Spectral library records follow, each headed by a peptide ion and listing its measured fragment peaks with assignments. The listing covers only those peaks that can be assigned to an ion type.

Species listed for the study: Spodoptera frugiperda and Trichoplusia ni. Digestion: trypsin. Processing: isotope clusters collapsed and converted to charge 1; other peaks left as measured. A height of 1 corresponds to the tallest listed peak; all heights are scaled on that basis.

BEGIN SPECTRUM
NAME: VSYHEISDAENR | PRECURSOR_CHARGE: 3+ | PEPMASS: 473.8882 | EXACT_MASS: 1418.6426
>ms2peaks
110.072:0.57 <H immonium>
112.087:0.04 <R-17 immonium>
136.076:1.00 <Y immonium>
158.092:0.08 <y1-17>
159.113:0.11 <a2>
175.119:0.40 <y1>
187.108:0.06 <b2>
201.123:0.04 <IS internal>
239.113:0.06 <HE-28 internal>
249.098:0.07 <HE-18 internal>
267.109:0.23 <HE internal>
272.135:0.14 <y2-17>
289.162:0.30 <y2>
301.129:0.16 <YH internal>
370.151:0.15 <SYH-18 internal>
388.161:0.19 <SYH internal>
418.203:0.12 <y3>
430.171:0.09 <YHE internal>
459.236:0.05 <a4>
487.231:0.05 <b4>
489.243:0.39 <y4>
517.203:0.18 <SYHE internal>
604.268:0.15 <y5>
616.270:0.09 <b5>
691.299:0.29 <y6>
786.370:0.04 <y7-18>
804.383:0.27 <y7>
915.412:0.08 <y8-18>
933.425:0.28 <y8>
1070.485:0.22 <y9>
END SPECTRUM
How sure: near certain

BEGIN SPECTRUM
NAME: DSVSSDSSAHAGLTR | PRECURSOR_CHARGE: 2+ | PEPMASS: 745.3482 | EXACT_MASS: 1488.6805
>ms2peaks
110.072:0.09 <H immonium>
158.092:0.02 <y1-17>
159.113:0.10 <SV-28 internal>
169.097:0.02 <SV-18 internal>
175.071:0.21 <a2>
175.119:0.19 <y1>
185.056:0.08 <b2-18>
187.108:0.15 <SV internal>
203.066:0.42 <b2>
209.104:0.04 <AH internal>
259.140:0.03 <y2-17>
272.088:0.08 <SSD-18 internal>
274.140:0.08 <a3>
276.167:0.11 <y2>
284.124:0.52 <b3-18>
290.098:0.07 <SSD internal>
302.134:0.13 <b3>
371.156:0.11 <b4-18>
377.130:0.04 <SSDS internal>
389.167:0.11 <b4>
389.247:0.04 <y3>
446.272:0.27 <y4>
458.187:0.03 <b5-18>
517.309:0.37 <y5>
637.342:0.03 <y6-17>
654.367:0.42 <y6>
725.405:0.24 <y7>
812.437:0.27 <y8>
881.460:0.04 <y9-18>
899.469:0.60 <y9>
945.392:0.02 <a10>
973.385:0.03 <b10>
1014.496:0.37 <y10>
1083.516:0.08 <y11-18>
1101.528:0.52 <y11>
1170.547:0.18 <y12-18>
1188.559:1.00 <y12>
1287.627:0.04 <y13>
1374.660:0.03 <y14>
END SPECTRUM
How sure: near certain